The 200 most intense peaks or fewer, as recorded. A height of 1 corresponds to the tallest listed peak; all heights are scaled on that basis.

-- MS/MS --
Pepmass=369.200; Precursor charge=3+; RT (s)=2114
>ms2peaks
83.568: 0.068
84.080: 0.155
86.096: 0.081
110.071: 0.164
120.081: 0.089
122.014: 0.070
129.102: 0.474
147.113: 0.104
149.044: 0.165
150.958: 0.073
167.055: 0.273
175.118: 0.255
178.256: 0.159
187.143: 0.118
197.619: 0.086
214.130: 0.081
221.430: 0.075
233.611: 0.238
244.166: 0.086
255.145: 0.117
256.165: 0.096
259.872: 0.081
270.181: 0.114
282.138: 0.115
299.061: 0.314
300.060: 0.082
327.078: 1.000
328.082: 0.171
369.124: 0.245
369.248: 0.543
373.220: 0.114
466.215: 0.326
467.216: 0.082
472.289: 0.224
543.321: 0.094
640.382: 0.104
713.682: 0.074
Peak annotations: [(175.118, "y1 +R"), (373.220, "y3 +TP"), (472.289, "y4 +V"), (543.321, "y5 +A"), (640.382, "y6 +P"), (214.130, "b2 +GR"), (466.215, "b4 +HD"), (233.611, "b4++"), (282.138, "b5++ +P"), (255.145, "y2-NH3"), (110.071, "Imm-H"), (467.216, "b4 13C")]
Proposed sequence: GRHDPAVTPR (99%)
Modified residues: none; Elemental formula: C46H76N18O14; Calculated mass: 1104.5788 Da; Matched intensity: 29%; Precursor neutral mass: 1104.578 Da

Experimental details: Yeast (Saccharomyces cerevisiae) strains expressing HA-tagged Tom40 or a Tom40-18 variant were compared with a pdr5-deletion strain carrying the empty p426-ADH vector, four replicates each. The design likely probes proteins associated with the mitochondrial outer membrane translocase Tom40. Experimental condition: organism: Saccharomyces cerevisiae. Protein digestion was performed with trypsin. Fragmentation by HCD.